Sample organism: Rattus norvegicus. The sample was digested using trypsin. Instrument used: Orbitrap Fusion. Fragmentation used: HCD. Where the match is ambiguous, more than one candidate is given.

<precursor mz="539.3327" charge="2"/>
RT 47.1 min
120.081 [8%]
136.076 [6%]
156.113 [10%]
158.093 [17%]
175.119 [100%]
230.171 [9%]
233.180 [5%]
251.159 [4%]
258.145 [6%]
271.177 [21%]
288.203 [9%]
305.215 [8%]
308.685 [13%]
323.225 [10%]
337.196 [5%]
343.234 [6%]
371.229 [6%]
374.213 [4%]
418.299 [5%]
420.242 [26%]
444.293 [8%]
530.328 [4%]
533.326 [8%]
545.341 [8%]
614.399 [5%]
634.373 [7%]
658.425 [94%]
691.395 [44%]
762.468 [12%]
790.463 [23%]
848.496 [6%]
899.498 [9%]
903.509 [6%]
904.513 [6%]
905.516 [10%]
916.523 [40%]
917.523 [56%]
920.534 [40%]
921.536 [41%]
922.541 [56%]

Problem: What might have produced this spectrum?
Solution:
1. [+304.2071]-DLTGVLR - very strong, 98%

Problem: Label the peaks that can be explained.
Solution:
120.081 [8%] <?>
136.076 [6%] <?>
156.113 [10%] <?>
158.093 [17%] <y1-NH3+>
175.119 [100%] <y1+>
230.171 [9%] <?>
233.180 [5%] <?>
251.159 [4%] <?>
258.145 [6%] <int(TGV)>
271.177 [21%] <y2-NH3+>
288.203 [9%] <y2+>
305.215 [8%] <tag ion>
308.685 [13%] <?>
323.225 [10%] <?>
337.196 [5%] <?>
343.234 [6%] <?>
371.229 [6%] <int(LTGV)>
374.213 [4%] <?>
418.299 [5%] <?>
420.242 [26%] <b1+>
444.293 [8%] <y4+>
530.328 [4%] <precursor-H2O++>
533.326 [8%] <b2+>
545.341 [8%] <y5+>
614.399 [5%] <?>
634.373 [7%] <b3+>
658.425 [94%] <y6+>
691.395 [44%] <b4+>
762.468 [12%] <a5+>
790.463 [23%] <b5+>
848.496 [6%] <?>
899.498 [9%] <?>
903.509 [6%] <?>
904.513 [6%] <?>
905.516 [10%] <?>
916.523 [40%] <?>
917.523 [56%] <?>
920.534 [40%] <?>
921.536 [41%] <?>
922.541 [56%] <?>

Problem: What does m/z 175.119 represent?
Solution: m/z 175.119 is y1+: the last residue (R), charge 1+.